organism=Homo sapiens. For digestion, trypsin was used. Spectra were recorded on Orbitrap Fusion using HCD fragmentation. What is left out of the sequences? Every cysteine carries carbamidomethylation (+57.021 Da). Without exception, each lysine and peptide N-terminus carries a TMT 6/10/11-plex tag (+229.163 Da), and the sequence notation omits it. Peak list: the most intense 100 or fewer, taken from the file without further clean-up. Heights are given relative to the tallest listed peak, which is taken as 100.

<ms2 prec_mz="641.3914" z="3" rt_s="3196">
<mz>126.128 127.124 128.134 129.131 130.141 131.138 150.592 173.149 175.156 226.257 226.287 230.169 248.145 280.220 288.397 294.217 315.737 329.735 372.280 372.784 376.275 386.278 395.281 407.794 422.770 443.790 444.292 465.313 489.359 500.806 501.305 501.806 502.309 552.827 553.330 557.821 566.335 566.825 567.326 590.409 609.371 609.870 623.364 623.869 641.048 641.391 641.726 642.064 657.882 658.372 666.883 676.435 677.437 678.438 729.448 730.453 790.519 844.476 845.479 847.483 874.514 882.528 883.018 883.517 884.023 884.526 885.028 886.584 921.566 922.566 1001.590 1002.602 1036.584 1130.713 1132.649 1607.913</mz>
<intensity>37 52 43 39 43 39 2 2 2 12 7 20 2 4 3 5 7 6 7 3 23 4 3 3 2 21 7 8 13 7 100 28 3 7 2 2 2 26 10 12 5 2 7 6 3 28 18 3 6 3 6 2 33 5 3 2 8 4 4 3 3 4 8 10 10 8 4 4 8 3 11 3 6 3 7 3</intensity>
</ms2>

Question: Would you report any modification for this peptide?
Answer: No modifications to list.

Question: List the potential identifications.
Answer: KALDDMISTLK
Confidence: high, 99%
Other possibilities: none

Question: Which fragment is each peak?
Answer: 126.128 [reporter] | 127.124 [reporter] | 128.134 [reporter] | 129.131 [reporter] | 130.141 [reporter] | 131.138 [reporter] | 230.169 [whole tag] | 294.217 [b1²⁺] | 329.735 [b2²⁺] | 376.275 [y1] | 386.278 [b3²⁺] | 443.790 [b4²⁺] | 444.292 [b4²⁺ isotope] | 489.359 [y2] | 501.305 [b5²⁺] | 501.806 [b5²⁺ isotope] | 502.309 [b5²⁺ 2nd isotope] | 557.821 [b6-H2O²⁺] | 566.825 [b6²⁺] | 567.326 [b6²⁺ isotope] | 590.409 [y3] | 623.364 [b7²⁺] | 623.869 [b7²⁺ isotope] | 641.391 [p³⁺] | 641.726 [p³⁺ isotope] | 642.064 [p³⁺ 2nd isotope] | 657.882 [b8-H2O²⁺] | 658.372 [b8-NH3²⁺] | 666.883 [b8²⁺] | 677.437 [y4] | 678.438 [y4 isotope] | 790.519 [y5] | 886.584 [b4] | 921.566 [y6] | 922.566 [y6 isotope] | 1001.590 [b5] | 1002.602 [b5 isotope] | 1036.584 [y7] | 1132.649 [b6]

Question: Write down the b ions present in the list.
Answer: b1, b2, b3, b4, b5, b6, b7 and b8.

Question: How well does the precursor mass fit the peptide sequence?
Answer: The error is -0.2 ppm, given a calculated m/z of 641.3915.

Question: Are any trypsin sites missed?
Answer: The count is 1, after K1.